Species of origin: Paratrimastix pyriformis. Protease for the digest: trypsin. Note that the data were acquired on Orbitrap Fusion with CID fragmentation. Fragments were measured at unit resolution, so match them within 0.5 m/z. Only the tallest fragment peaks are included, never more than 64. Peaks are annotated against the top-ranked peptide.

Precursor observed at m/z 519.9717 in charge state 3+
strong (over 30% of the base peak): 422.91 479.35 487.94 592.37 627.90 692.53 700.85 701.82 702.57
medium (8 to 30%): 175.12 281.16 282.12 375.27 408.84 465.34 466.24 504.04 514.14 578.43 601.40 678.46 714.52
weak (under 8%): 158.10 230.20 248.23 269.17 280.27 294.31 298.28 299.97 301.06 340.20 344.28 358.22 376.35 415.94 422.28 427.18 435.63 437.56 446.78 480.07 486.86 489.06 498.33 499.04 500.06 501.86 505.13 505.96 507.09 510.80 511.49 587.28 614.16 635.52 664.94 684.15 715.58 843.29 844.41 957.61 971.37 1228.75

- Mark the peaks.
  175.12 y1+, 294.31 b1++, 375.27 y3+, 376.35 y3+ 13C, 422.28 y7++, 479.35 b4++, 504.04 y4+, 505.13 y4+ 13C, 514.14 precursor-H2O+++, 592.37 b6++, 601.40 y5+, 627.90 b7++, 692.53 b8++, 714.52 y6+, 957.61 b4+

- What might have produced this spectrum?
  [+229.1629]-K[+229.1629]QELPEAER
Match confidence: 99%
Other candidates: none

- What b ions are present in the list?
  b1, b4, b6, b7 and b8.

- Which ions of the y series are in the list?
  y1, y3, y4, y5, y6 and y7.